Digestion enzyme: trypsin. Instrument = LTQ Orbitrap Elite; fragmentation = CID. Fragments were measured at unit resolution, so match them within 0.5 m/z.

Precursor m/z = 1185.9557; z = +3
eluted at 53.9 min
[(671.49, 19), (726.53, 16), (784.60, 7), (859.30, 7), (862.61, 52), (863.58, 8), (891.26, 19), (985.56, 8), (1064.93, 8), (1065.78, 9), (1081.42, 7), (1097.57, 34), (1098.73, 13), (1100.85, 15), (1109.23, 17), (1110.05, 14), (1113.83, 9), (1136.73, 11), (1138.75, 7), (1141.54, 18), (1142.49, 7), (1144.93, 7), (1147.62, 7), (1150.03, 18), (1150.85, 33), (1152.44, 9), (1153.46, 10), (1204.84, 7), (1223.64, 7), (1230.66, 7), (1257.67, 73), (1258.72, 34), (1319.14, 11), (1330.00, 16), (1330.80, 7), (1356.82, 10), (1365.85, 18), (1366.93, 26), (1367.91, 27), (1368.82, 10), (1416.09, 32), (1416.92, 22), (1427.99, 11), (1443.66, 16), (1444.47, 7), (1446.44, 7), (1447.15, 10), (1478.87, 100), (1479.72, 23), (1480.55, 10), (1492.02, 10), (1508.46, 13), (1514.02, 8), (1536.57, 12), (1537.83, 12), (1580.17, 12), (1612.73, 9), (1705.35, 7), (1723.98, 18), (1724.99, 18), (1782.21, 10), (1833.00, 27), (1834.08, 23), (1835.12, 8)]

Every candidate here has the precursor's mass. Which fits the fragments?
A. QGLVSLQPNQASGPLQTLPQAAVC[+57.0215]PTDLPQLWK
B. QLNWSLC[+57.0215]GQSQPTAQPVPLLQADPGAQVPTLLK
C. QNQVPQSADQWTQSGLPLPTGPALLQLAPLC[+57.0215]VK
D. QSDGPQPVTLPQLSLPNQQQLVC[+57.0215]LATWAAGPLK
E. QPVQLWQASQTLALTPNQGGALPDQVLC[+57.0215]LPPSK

Option A.

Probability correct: 99%
Annotation: [(671.49, "y5"), (784.60, "y6"), (1097.57, "y9"), (1257.67, "y10"), (1356.82, "y11"), (1723.98, "y15"), (862.61, "y15^2"), (1138.75, "y20^2"), (1416.09, "y26^2"), (1536.57, "y28^2"), (1580.17, "y29^2"), (726.53, "b7"), (1136.73, "b11"), (1223.64, "b12"), (1833.00, "b18"), (1100.85, "b22^2"), (1443.66, "b28^2"), (1492.02, "b29^2"), (1612.73, "b31^2"), (1098.73, "y9 iso1"), (1258.72, "y10 iso1"), (1724.99, "y15 iso1"), (1834.08, "b18 iso1")]